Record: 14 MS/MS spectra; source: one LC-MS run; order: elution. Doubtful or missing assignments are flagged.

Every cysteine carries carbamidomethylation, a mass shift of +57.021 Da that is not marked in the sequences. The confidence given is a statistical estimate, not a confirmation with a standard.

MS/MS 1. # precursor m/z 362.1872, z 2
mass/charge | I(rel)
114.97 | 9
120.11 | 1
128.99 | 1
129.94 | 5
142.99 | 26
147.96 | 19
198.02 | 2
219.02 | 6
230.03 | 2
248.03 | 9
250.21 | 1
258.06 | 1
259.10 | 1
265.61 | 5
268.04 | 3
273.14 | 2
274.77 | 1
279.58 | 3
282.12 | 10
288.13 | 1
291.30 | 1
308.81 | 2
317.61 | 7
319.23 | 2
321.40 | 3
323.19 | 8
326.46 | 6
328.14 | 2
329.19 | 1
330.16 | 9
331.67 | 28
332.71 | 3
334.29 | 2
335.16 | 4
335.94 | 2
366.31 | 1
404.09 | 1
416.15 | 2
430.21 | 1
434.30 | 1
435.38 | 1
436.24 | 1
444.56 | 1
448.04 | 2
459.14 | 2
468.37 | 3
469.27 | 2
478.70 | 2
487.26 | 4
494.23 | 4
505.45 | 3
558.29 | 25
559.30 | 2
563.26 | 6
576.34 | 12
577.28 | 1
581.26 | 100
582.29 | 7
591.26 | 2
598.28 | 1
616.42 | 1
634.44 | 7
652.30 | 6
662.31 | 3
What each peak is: y1 = 147.96, y2 = 219.02, y4 = 494.23, y4²⁺ = 248.03, y5 = 581.26, y6 = 652.30, b2 = 142.99, b6 = 576.34, y1-H2O = 129.94, y5-H2O = 563.26, y5-H2O²⁺ = 282.12, b5-H2O = 487.26, b6-H2O = 558.29, a2 = 114.97, a4 = 330.16, b6 iso1 = 577.28, y5 iso1 = 582.29
Proposed sequence: AASKFAE
Est. probability: 95%
PTMs: none
Elemental formula: C32H50N8O11
Precursor mass error: -0.1 ppm
Order taken from the database: K4-F5

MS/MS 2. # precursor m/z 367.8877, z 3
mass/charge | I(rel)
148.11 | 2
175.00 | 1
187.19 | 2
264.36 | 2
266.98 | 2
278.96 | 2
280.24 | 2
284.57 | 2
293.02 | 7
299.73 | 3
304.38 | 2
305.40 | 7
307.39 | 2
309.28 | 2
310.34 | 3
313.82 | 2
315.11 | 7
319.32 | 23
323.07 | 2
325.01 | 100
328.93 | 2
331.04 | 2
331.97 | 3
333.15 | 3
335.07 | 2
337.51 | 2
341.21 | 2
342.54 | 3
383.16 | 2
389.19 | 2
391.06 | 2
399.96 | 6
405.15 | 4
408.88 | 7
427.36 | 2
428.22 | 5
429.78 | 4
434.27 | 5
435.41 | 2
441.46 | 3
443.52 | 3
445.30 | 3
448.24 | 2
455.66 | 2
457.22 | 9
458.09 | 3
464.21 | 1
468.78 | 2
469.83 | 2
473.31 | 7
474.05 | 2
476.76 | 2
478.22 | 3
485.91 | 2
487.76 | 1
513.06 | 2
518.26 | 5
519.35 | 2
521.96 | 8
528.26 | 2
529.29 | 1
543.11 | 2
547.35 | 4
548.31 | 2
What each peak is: y3 = 405.15, y4 = 518.26, b3 = 315.11, b4 = 428.22, b8³⁺ = 319.32, y4 iso1 = 519.35
Proposed sequence: RSALRITRE
Est. probability: 99%
PTMs: none
Elemental formula: C45H84N18O14
Precursor mass error: -0.2 ppm
Order taken from the database: R1-A3, T7-R8

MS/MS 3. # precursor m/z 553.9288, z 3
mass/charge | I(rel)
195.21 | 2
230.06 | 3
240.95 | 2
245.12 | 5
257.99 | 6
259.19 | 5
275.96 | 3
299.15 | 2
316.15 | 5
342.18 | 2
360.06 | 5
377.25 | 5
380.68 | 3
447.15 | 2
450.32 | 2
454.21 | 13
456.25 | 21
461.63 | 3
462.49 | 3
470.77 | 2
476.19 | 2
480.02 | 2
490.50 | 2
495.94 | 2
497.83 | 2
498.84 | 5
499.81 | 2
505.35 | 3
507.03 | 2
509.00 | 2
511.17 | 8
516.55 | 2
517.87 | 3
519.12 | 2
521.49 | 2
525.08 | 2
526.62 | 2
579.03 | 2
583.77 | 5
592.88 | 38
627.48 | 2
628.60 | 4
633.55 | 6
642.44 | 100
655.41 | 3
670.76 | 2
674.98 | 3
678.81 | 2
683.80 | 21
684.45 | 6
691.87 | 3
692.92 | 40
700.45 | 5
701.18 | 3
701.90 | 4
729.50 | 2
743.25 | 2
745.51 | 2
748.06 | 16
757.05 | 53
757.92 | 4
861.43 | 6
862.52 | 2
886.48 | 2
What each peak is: y3 = 377.25, b10²⁺ = 592.88, b11²⁺ = 642.44, b12²⁺ = 692.92, b13²⁺ = 757.05, b12-H2O²⁺ = 683.80, b12-H2O³⁺ = 456.25, b13-H2O²⁺ = 748.06
Proposed sequence: SHTNRPNDVYVTQE
Est. probability: 95%
PTMs: none
Elemental formula: C69H106N22O26
Precursor mass error: -0.2 ppm
Order taken from the database: S1-Y10

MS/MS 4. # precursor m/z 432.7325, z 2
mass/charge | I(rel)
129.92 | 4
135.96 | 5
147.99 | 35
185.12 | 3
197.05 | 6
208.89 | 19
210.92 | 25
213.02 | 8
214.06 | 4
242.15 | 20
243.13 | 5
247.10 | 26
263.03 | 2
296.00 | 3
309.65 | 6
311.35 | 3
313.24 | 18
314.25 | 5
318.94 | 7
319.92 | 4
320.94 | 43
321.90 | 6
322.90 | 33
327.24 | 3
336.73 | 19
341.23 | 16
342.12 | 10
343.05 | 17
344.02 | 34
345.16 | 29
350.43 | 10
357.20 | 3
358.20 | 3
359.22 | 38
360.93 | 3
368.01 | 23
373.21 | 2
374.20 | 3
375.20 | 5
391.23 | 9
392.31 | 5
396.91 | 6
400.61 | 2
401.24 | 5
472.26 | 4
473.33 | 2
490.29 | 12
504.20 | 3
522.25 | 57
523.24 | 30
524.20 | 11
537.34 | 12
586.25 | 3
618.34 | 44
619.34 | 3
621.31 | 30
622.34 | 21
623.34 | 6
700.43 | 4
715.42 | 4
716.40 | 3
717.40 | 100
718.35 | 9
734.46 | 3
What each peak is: y1 = 147.99, y2 = 247.10, y3 = 375.20, b3 = 327.24, b4 = 490.29, b5 = 618.34, b6 = 717.40, b6²⁺ = 359.22, y3-H2O = 357.20, y3-NH3 = 358.20, b2-NH3 = 197.05, b4-H2O = 472.26, b6-NH3 = 700.43, b5 iso1 = 619.34, b6 iso1 = 718.35
Proposed sequence: GRLYQVE
Est. probability: 90%
PTMs: none
Elemental formula: C38H61N11O12
Precursor mass error: +0.4 ppm
Order taken from the database: G1-L3

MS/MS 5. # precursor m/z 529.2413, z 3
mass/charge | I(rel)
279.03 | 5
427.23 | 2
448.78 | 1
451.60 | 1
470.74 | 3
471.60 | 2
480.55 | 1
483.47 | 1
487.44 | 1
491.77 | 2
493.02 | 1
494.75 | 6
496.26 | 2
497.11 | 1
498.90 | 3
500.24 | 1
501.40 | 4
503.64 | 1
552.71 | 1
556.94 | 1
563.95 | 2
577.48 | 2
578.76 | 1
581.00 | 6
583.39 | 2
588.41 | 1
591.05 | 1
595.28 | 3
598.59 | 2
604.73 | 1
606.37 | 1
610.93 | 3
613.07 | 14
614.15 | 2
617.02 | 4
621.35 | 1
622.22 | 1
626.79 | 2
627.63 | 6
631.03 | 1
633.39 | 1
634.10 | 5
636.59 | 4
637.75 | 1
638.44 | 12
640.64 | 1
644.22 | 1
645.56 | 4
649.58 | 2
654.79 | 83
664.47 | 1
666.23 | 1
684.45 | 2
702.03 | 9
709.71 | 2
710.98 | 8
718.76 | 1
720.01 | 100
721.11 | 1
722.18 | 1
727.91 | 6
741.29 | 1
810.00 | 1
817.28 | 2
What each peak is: y2 = 279.03, y13²⁺ = 727.91, b9²⁺ = 494.75, b11²⁺ = 581.00, b12²⁺ = 654.79, b13²⁺ = 720.01, b13-H2O²⁺ = 710.98
Proposed sequence: MSRPATSTRDGFME
Est. probability: 95%
PTMs: none
Elemental formula: C64H104N20O23S2
Precursor mass error: -0.2 ppm
Order taken from the database: S2-R9, D10-G11

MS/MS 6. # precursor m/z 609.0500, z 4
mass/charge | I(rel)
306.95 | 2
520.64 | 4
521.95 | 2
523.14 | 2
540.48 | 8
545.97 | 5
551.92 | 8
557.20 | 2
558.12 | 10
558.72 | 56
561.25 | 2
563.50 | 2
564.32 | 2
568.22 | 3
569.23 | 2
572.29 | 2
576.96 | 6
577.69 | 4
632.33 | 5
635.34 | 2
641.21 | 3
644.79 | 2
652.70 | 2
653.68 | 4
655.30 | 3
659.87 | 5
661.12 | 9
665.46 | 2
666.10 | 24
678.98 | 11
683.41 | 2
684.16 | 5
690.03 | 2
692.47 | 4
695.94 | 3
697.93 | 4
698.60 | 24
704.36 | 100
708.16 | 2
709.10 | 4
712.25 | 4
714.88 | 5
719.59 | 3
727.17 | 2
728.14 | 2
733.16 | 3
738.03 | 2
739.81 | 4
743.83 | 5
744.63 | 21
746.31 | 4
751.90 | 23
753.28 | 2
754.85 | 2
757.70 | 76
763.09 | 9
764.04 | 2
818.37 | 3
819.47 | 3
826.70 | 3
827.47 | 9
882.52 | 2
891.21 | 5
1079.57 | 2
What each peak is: y12²⁺ = 719.59, y13²⁺ = 763.09, y17³⁺ = 666.10, y18³⁺ = 704.36, y19³⁺ = 757.70
Proposed sequence: YCDTIKQSASASRRRVFVCE
Est. probability: 98%
PTMs: only the fixed ones
Elemental formula: C101H165N33O33S2
Precursor mass error: +0.8 ppm
Order taken from the database: T4-Q7, A9-E20

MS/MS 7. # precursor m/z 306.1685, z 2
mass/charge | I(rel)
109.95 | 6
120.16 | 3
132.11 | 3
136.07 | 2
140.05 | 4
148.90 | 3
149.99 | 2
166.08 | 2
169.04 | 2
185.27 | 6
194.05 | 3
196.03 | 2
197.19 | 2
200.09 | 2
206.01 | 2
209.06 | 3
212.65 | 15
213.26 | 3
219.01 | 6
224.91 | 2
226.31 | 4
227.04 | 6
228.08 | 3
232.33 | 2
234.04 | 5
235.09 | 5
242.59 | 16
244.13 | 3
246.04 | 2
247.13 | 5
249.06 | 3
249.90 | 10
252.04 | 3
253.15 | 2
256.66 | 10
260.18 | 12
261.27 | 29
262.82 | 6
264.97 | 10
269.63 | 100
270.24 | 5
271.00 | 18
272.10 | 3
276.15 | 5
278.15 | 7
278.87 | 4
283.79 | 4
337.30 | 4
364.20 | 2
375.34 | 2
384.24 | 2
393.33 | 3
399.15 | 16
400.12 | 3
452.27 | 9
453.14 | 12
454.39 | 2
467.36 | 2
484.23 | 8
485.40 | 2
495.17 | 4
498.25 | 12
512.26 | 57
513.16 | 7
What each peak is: no ion series assigned
Proposed sequence: none found

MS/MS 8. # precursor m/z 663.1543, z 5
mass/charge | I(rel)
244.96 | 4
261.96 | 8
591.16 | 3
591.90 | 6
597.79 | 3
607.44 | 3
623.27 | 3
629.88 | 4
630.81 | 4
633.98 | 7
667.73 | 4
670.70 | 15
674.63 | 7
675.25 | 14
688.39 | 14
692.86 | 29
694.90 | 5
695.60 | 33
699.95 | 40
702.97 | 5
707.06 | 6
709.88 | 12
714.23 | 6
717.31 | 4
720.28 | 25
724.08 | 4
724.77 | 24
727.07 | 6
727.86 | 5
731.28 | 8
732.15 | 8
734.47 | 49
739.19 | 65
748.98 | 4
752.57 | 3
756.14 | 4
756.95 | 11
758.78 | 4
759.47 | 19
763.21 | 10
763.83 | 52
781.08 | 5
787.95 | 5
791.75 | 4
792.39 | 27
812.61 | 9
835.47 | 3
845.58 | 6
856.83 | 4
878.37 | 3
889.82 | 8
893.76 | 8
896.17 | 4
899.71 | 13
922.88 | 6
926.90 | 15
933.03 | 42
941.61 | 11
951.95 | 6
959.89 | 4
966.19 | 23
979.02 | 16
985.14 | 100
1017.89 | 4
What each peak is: no ion series assigned
Proposed sequence: none found

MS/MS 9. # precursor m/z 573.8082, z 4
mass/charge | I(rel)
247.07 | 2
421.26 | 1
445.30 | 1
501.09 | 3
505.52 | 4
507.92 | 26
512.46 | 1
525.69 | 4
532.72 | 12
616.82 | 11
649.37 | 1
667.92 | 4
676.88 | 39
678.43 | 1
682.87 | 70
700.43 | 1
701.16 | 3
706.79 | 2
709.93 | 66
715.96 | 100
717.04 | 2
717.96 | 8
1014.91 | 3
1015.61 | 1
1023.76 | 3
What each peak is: no ion series assigned
Proposed sequence: not identified

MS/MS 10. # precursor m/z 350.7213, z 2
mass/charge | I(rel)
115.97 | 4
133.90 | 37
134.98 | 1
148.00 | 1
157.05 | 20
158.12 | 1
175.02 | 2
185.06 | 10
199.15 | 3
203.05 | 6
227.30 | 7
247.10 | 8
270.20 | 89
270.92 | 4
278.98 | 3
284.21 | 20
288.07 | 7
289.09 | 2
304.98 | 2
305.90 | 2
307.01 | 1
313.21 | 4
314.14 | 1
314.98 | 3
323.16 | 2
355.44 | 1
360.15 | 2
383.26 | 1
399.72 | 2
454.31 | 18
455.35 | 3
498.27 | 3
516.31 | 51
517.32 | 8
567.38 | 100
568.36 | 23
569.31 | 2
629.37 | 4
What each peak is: no ion series assigned
Proposed sequence: unassigned

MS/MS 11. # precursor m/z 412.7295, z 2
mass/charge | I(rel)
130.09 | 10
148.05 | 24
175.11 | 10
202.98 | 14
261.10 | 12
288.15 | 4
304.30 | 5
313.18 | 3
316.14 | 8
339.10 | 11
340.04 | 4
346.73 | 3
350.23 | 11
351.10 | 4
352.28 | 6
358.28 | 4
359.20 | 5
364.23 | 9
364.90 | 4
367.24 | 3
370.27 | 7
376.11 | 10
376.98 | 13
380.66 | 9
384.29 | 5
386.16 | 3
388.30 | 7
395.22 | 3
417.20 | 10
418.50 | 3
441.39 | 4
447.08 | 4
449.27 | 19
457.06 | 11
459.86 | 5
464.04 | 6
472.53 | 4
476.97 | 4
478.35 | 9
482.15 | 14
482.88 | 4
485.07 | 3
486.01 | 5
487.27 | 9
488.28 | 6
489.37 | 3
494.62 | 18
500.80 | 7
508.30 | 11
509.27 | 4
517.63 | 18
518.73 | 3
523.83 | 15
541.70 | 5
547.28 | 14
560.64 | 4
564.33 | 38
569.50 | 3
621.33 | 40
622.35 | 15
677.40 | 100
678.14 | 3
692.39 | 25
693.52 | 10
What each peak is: y1 = 148.05, y2 = 261.10, y3 = 376.11, b3 = 350.23, b4 = 449.27, b5 = 564.33, b6 = 677.40, y1-H2O = 130.09, b3 iso1 = 351.10
Proposed sequence: HVLVDLE
Est. probability: 55%
Other possibilities: LHVVDIE (10%)

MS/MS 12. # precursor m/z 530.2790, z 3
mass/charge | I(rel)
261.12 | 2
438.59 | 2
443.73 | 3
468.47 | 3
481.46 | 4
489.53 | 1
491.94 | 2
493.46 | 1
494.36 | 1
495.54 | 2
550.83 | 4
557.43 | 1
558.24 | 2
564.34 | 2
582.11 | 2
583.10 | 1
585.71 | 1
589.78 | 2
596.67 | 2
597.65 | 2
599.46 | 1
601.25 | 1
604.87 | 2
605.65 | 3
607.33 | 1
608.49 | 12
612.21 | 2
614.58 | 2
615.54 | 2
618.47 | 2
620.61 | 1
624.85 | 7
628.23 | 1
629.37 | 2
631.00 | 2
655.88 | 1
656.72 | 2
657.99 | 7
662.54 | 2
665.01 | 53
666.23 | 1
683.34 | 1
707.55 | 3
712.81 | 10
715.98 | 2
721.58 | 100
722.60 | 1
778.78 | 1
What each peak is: b10²⁺ = 550.83, b11²⁺ = 608.49, b12²⁺ = 665.01, b13²⁺ = 721.58, b13-H2O²⁺ or b13-NH3²⁺ = 712.81
Proposed sequence: KFKNADPDAIDLLE
Est. probability: 90%
PTMs: none
Elemental formula: C71H113N17O24
Precursor mass error: +0.5 ppm
Order taken from the database: K1-I10

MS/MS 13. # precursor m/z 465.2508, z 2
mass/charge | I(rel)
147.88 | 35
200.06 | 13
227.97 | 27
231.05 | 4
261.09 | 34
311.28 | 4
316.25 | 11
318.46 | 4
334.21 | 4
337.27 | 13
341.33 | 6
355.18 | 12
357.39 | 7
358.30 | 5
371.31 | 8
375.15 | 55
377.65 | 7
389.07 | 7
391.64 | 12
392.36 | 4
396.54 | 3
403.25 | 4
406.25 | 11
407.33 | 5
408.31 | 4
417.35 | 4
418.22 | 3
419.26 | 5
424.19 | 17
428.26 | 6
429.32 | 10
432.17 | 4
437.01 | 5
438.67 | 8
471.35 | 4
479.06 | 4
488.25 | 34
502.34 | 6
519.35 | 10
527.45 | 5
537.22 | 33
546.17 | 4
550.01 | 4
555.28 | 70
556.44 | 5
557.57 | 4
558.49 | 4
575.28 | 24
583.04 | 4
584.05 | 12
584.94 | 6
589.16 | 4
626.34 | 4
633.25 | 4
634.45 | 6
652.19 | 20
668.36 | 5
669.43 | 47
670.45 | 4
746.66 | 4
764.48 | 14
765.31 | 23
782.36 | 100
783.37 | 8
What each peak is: y1 = 147.88, y2 = 261.09, y3 = 375.15, y4 = 488.25, y5 = 575.28, b4 = 355.18, b6 = 555.28, b7 = 669.43, b8 = 782.36, b5-H2O = 424.19, b6-H2O = 537.22, b8-H2O = 764.48, b8-NH3 = 765.31, b6 iso1 = 556.44, b7 iso1 = 670.45, b8 iso1 = 783.37
Proposed sequence: LGPSSINIE
Est. probability: 95%
PTMs: none
Elemental formula: C40H68N10O15
Precursor mass error: +0.5 ppm
Order taken from the database: L1-S4

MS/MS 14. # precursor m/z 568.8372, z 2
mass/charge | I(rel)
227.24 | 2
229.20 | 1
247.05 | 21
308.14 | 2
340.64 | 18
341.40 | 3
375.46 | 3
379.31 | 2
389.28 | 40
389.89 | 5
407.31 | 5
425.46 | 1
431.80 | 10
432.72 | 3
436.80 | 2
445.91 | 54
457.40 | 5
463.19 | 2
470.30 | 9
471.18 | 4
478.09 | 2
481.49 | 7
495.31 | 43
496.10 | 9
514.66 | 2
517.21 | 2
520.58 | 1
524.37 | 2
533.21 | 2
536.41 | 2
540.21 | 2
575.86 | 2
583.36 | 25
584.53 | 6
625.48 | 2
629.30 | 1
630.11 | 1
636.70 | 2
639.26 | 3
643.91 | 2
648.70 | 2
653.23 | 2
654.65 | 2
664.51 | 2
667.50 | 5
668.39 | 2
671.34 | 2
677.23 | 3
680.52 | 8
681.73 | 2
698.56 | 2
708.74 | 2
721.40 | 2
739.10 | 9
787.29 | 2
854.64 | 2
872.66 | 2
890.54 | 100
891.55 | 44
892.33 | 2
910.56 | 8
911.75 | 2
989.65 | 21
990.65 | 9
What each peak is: no ion series assigned
Proposed sequence: unknown

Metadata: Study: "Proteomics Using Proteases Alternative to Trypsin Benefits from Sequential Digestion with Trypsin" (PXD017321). The biological source of the sample is Schizosaccharomyces pombe OY26. Note that the data were acquired on LTQ Orbitrap Elite with CID fragmentation. MS2 resolution: low (0.5 m/z tolerance).